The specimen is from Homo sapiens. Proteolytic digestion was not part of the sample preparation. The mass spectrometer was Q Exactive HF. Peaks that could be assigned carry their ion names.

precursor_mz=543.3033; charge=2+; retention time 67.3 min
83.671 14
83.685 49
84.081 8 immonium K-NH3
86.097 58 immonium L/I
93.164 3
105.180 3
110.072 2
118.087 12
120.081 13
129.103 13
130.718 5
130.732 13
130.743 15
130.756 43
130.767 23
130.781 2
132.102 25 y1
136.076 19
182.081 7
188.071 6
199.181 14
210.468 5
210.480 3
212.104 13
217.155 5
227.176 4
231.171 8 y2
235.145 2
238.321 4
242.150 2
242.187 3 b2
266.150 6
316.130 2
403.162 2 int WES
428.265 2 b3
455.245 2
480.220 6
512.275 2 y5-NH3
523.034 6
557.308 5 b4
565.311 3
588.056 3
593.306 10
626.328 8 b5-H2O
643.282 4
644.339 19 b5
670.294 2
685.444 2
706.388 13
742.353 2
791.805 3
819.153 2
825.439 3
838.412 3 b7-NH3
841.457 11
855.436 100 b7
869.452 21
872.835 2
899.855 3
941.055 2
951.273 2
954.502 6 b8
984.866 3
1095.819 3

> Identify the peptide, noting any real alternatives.
KLWESPNVL
Confidence: 0.99

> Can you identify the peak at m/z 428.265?
The peak at m/z 428.265 belongs to b3, i.e. the first 3 residues (KLW), charge 1+.

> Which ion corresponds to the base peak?
The ion at m/z 855.436 is b7, corresponding to the first 7 residues (KLWESPN), charge 1+.

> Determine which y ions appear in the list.
y1 and y2.

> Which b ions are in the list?
b2, b3, b4, b5, b7 and b8.